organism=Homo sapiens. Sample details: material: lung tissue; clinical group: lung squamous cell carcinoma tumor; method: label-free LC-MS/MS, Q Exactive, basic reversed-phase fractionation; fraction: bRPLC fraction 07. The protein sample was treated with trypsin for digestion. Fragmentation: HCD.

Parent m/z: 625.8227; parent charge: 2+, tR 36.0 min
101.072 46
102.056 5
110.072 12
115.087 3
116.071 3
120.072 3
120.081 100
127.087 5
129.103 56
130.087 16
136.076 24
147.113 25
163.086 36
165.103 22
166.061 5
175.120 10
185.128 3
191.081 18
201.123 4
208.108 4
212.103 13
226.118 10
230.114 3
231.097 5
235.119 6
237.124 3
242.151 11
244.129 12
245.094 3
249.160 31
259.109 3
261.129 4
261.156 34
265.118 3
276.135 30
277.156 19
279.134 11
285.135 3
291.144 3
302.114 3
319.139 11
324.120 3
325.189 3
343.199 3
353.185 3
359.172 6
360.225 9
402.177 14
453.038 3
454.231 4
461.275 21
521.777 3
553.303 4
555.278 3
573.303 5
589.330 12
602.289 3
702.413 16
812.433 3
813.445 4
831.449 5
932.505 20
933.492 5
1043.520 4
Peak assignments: y1 = 147.113 | y2 = 261.156 | y3 = 360.225 | y4 = 461.275 | y5 = 589.330 | y6 = 702.413 | y7 = 831.449 | y8 = 932.505 | b1 = 191.081 | b2 = 319.139 | y1-H2O = 129.103 | y1-NH3 = 130.087 | y2-NH3 = 244.129 | y3-NH3 = 343.199 | y7-H2O = 813.445 | y9-H2O++ = 521.777 | b2-NH3 = 302.114 | b3-H2O = 402.177 | a1 = 163.086 | a2 = 291.144 | int. TV = 201.123 | int. QT-H2O = 212.103 | int. QT = 230.114 | int. TE = 231.097 | int. IQ = 242.151 | imm Q = 101.072 | imm E = 102.056 | imm F = 120.081
Peptide: (carb)-FQTEIQTVNK [99%]
Elemental formula: C54H87N15O19
Monoisotopic mass: 1249.6303 Da
Protein's organism: Homo sapiens
Precursor neutral mass: 1249.631 Da